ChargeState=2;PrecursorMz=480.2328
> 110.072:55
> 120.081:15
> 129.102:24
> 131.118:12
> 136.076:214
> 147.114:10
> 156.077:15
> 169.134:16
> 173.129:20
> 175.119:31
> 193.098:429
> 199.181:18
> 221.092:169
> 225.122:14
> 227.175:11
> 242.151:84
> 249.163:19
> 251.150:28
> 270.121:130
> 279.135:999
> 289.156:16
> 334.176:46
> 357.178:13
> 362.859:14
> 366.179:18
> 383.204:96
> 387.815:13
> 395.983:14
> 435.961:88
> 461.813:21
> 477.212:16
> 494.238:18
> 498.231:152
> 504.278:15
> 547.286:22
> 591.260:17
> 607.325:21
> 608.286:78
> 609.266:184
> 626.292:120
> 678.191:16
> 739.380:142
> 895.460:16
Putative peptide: GYIQDLHN
Match confidence: 0.99
Molecular formula: C42H62N12O14
Share of listed intensity explained: 57%
Cleavages seen: 5 of 7
Source protein: Chondroitin sulfate synthase 3 (CHSY3, Q70JA7)
Species: Homo sapiens
Precursor neutral mass: 958.451 Da
Annotated peaks:
y2: 270.121
y3: 383.204
y4: 498.231
y5: 626.292
y6: 739.380
b2: 221.092
b3: 334.176
y3-NH3: 366.179
y5-H2O: 608.286
y5-NH3: 609.266
a2: 193.098
internal-IQ: 242.151
internal-LH: 251.150
internal-IQD: 357.178
internal-QDLH: 494.238
imm H: 110.072
imm Y: 136.076

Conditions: The sample under study is from Homo sapiens. The spectra were recorded with HCD fragmentation.